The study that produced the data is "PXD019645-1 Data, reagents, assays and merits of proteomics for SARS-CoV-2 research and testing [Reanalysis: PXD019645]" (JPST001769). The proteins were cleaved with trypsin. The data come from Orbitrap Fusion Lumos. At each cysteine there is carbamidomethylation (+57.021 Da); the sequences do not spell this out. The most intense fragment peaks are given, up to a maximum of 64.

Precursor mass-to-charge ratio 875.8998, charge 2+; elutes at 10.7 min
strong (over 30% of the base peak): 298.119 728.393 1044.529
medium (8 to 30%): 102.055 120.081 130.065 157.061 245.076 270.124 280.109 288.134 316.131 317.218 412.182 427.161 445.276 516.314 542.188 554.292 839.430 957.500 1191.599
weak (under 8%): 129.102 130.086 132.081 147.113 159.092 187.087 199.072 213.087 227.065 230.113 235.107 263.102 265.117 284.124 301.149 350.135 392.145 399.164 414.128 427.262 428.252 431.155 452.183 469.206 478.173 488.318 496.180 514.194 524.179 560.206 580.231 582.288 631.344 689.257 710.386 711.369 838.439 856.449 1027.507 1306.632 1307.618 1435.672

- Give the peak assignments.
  [(102.055, "a1"), (120.081, "immonium F"), (129.102, "y1-H2O"), (130.086, "y1-NH3"), (147.113, "y1"), (159.092, "immonium W"), (213.087, "int(PD)"), (227.065, "int(ED-H2O)"), (230.113, "int(TQ)"), (235.107, "int(FS)"), (245.076, "int(ED)"), (263.102, "int(DF)"), (284.124, "int(PDA)"), (288.134, "a2"), (298.119, "b2-H2O"), (316.131, "b2"), (317.218, "y3"), (350.135, "int(DFS)"), (392.145, "int(EDF)"), (412.182, "int(QPDA)"), (427.161, "b3-H2O"), (428.252, "y4-NH3"), (431.155, "int(WED)"), (445.276, "y4"), (469.206, "int(PDAQG)"), (516.314, "y5"), (542.188, "b4-H2O"), (560.206, "b4"), (582.288, "int(PDAQGL)"), (631.344, "y6"), (689.257, "b5-H2O"), (710.386, "y7-H2O"), (711.369, "y7-NH3"), (728.393, "y7"), (838.439, "y8-H2O"), (839.430, "y8-NH3"), (856.449, "y8"), (957.500, "y9"), (1027.507, "y10-NH3"), (1044.529, "y10"), (1191.599, "y11"), (1306.632, "y12"), (1435.672, "y13")]

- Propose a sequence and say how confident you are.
  #1 EWEDFSTQPDAQGLK, confident

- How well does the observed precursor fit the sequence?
  From the calculated m/z, 875.8996, an error of +0.3 ppm follows.

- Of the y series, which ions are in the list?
  y1, y3, y4, y5, y6, y7, y8, y9, y10, y11, y12 and y13.

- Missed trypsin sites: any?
  None present.

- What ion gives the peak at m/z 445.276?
  The annotation at m/z 445.276 is y4, which stands for the last 4 residues (QGLK), charge 1+.